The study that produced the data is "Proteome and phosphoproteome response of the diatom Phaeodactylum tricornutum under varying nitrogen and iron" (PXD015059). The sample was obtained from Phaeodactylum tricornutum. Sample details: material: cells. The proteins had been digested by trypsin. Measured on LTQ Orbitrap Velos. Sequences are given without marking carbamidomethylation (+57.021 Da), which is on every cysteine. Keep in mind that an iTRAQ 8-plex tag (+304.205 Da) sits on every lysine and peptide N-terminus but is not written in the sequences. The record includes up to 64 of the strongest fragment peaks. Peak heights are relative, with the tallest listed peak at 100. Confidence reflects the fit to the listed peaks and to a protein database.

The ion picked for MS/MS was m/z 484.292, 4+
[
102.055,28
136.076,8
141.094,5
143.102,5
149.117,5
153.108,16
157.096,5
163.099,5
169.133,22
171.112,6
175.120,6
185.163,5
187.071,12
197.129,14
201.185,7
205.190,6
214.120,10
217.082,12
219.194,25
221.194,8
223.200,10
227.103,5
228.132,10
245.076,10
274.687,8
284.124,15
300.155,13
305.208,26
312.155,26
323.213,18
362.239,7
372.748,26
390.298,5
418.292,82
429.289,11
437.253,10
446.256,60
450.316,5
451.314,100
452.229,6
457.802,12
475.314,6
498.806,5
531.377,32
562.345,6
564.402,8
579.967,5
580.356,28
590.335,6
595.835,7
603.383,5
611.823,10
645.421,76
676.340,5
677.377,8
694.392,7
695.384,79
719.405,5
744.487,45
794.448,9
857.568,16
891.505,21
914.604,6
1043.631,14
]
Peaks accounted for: 451.31 y1; 580.36 y2; 695.38 y3; 794.45 y4; 891.51 y5; 446.26 y5^2; 595.84 y8^2; 418.29 b1; 531.38 b2; 645.42 b3; 744.49 b4; 857.57 b5; 914.60 b6; 1043.63 b7; 562.35 y2-H2O; 677.38 y3-H2O; 437.25 y5-H2O^2; 390.30 a1; 169.13 int PV-CO; 171.11 int IG; 187.07 int GE; 197.13 int PV; 217.08 int DE-CO; 227.10 int EP; 228.13 int IN; 245.08 int DE; 284.12 int GEP; 300.16 int IGE; 312.16 int PVD; 102.06 E immonium; 305.21 whole tag
Best candidate: IINVIGEPVDEK - high
Modifications: only the fixed ones
Explained intensity: 74%
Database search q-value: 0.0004
From protein: ATP synthase subunit beta (atpB, B7FS46)
Residues: 111-122
Measured neutral mass: 1933.139 Da